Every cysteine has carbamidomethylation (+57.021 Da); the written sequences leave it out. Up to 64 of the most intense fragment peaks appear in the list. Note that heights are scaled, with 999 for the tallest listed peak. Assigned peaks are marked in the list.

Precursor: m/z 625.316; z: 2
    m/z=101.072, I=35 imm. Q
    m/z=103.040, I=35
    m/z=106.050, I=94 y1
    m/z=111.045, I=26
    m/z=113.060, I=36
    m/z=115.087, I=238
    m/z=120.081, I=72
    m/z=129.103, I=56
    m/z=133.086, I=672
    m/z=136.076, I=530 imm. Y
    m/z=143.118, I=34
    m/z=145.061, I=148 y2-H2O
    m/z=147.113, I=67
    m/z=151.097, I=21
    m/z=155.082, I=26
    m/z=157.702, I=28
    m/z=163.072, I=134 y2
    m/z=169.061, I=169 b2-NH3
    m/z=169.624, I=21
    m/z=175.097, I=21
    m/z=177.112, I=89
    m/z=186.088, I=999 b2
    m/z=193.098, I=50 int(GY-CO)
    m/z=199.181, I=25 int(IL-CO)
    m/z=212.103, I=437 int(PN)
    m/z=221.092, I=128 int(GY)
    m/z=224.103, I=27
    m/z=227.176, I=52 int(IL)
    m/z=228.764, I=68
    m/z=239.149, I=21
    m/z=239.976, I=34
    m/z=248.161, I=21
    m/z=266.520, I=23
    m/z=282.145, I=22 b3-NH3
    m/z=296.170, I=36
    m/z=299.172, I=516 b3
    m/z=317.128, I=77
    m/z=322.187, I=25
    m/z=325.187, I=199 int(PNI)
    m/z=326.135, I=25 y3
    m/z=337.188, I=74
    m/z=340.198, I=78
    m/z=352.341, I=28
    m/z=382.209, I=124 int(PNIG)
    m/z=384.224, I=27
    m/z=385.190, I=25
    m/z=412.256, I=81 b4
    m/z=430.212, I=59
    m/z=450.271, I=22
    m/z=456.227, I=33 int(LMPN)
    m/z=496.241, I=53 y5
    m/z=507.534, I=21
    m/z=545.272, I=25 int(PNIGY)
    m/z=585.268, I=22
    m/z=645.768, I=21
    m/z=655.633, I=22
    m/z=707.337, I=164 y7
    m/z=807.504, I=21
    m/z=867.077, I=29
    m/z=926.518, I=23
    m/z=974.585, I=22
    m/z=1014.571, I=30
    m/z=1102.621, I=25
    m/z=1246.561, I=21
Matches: {"GQILMPNIGYGS": "very strong"}
Mods: none | Calculated monoisotopic mass: 1248.6173 Da | Bonds covered: 8 of 11 | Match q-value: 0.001 | Precursor neutral mass: 1248.617 Da | Order taken from the database: G1-Q2, P6-N7, I8-G9

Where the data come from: The sample originates from Mus musculus. Proteolysis was carried out with trypsin. Measured on Q Exactive HF. Fragment m/z values are singly charged equivalents where a charge could be assigned, and as recorded otherwise.